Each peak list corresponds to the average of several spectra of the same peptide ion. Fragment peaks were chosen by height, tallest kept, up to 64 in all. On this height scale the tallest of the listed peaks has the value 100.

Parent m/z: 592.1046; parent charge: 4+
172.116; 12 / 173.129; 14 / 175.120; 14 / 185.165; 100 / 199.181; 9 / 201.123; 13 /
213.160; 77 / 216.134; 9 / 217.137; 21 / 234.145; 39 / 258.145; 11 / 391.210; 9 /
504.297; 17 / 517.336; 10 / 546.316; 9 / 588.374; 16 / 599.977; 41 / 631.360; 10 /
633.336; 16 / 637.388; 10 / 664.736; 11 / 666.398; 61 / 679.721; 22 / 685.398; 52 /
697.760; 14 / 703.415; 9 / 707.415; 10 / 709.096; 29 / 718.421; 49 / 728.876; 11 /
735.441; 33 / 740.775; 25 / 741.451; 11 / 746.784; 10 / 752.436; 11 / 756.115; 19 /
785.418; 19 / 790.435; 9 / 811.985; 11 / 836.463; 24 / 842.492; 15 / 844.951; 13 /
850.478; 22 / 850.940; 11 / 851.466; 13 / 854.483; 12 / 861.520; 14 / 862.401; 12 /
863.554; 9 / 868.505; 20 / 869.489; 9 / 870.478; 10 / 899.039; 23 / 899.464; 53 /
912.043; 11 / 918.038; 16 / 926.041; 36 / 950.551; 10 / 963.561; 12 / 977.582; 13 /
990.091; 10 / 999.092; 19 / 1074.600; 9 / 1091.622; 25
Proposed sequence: VLVPRSPIGELINNKFAGLISK
Confidence: confident
PTMs: none | Elemental formula: C109H185N29O29 | Matched intensity: 36%
Labelled peaks: y2 234.15, y5 517.34, y6 588.37, y7 735.44, y9 977.58, y10 1091.62, y10++ 546.32, y14++ 752.44, y19+++ 685.40, y20+++ 718.42, y21+++ 756.12, b2 213.16, y2-H2O 216.13, y10-NH3 1074.60, a2 185.17

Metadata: The sample was taken from Escherichia coli. Fragmentation: HCD.